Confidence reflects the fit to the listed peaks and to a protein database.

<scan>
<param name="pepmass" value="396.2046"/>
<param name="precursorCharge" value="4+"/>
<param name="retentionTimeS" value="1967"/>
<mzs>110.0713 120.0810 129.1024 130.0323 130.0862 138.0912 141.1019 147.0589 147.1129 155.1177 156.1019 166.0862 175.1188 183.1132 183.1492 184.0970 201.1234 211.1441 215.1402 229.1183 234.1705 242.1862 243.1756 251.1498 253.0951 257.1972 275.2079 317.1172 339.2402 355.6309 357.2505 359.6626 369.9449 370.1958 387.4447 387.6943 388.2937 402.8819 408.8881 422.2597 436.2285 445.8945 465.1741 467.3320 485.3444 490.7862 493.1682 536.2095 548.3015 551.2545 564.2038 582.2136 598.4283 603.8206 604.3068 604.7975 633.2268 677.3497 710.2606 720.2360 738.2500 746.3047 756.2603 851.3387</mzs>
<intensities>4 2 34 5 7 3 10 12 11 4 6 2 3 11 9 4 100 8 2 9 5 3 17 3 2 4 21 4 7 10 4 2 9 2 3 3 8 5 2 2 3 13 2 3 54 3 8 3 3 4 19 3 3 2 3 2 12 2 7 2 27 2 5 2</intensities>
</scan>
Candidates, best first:
#1 DLEEDHAC(+71.04)IPIKK	99%
Calculated mass: 1580.7868 Da; Precursor mass error: +1.5 ppm; Cleavages seen: 10 of 12; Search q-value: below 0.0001; Protein's organism: Bos taurus; Neutral mass: 1580.789 Da
Explained peaks:
ion	m/z
a2	201.12
y4	485.34
y1-H2O	129.10
y2	275.21
y4++	243.18
y1	147.11
internal IP-CO	183.15
b2	229.12
y3	388.29
internal IP	211.14
y1-NH3	130.09
internal PIK	339.24
y2-H2O	257.20
immonium H	110.07
y10-NH3++	604.31
y8++	490.79
internal IK	242.19
y9++	548.30
y4-H2O	467.33
y5	598.43
y10+++	408.89
y10-H2O++	603.82
y11++	677.35
y7++	422.26
internal DH	253.10

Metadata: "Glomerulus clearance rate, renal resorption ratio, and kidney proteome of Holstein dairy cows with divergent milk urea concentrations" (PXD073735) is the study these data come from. Taxonomy: Bos taurus. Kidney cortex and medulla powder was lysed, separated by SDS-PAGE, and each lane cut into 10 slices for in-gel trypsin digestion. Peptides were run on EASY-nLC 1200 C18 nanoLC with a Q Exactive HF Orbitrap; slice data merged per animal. Sample details: strain: German Holstein; material: kidney cortex and medulla; medium: total mixed ration, 15% crude protein. Peptides were produced with trypsin as the protease. The data come from Q Exactive HF.